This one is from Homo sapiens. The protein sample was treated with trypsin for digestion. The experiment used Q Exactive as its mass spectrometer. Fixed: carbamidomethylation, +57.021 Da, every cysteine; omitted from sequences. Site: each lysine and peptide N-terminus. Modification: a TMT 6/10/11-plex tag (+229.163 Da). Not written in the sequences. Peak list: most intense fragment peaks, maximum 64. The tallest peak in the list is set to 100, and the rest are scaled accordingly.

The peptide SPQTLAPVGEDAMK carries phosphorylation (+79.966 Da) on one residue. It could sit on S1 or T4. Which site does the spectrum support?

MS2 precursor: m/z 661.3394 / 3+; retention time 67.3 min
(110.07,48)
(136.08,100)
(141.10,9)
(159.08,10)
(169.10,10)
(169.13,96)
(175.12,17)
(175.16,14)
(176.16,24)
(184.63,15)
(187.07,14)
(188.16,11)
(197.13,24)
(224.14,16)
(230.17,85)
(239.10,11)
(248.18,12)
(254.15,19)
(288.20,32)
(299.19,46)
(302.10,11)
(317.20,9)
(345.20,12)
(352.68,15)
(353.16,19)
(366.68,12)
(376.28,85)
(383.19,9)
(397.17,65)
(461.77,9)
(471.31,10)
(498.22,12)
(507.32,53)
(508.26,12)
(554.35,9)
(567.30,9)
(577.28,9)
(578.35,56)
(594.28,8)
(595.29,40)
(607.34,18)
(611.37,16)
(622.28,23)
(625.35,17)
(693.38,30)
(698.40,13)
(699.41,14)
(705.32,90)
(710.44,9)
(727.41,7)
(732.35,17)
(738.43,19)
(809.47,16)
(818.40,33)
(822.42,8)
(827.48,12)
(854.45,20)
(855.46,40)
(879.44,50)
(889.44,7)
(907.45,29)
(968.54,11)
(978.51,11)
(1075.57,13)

The modification is placed on S1, which gives S[+79.9663]PQTLAPVGEDAMK. S1 fits b1 at 397.17 and b3 at 622.28; the alternative, T4, fails to.

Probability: 0.99
Peak identities: b4-H2O 705.32, tag ion 230.17, y1 376.28, b1 397.17, y3 578.35, y2 507.32, y6 879.44, b5-H2O 818.40, y4 693.38, b6 907.45, b3 622.28, int(PVG) 254.15, b5-H3PO4 738.43, b4-H3PO4 625.35, b6-H3PO4 809.47, y8 1075.57, int(PVGED) 498.22, int(GED) 302.10, y7 978.51, int(PVGE) 383.19, a3 594.28, y5 822.42, b6-H2O 889.44